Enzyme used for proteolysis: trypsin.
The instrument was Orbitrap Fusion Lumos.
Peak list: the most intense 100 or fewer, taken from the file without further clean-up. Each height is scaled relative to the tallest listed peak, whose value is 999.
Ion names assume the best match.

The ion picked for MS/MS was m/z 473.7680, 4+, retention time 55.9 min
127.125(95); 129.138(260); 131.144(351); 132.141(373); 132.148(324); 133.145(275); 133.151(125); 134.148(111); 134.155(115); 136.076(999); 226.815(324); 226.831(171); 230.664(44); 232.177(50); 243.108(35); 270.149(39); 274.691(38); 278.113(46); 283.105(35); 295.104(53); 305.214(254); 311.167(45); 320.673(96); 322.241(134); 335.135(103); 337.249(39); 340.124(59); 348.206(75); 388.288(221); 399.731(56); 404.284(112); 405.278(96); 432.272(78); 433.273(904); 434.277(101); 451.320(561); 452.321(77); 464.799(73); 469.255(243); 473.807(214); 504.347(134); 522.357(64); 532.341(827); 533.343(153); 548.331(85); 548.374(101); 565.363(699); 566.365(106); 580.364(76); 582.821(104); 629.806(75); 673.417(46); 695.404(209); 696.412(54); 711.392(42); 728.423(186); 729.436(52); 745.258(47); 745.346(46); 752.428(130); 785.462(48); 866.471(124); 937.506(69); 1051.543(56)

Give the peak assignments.
tag reporter 127.125
tag reporter 129.138
tag reporter 131.144
tag reporter 132.141
tag reporter 132.148
tag reporter 133.145
tag reporter 133.151
tag reporter 134.148
tag reporter 134.155
immonium Y 136.076
internal GNA 243.108
internal YN 278.113
cleaved tag 305.214
internal YGN 335.135
a1 405.278
b1 433.273
b1+i 434.277
y1 451.320
y1+i 452.321
a2 504.347
b2 532.341
b2+i 533.343
y2-NH3 548.331
y2 565.363
y2+i 566.365
b3 695.404
b3+i 696.412
y3 728.423
b4 752.428
b5 866.471
b6 937.506
b7 1051.543

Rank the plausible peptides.
[+304.2071]-QVYGNANLYNK[+304.2071]
Est. probability: 99%

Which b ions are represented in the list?
b1, b2, b3, b4, b5, b6 and b7.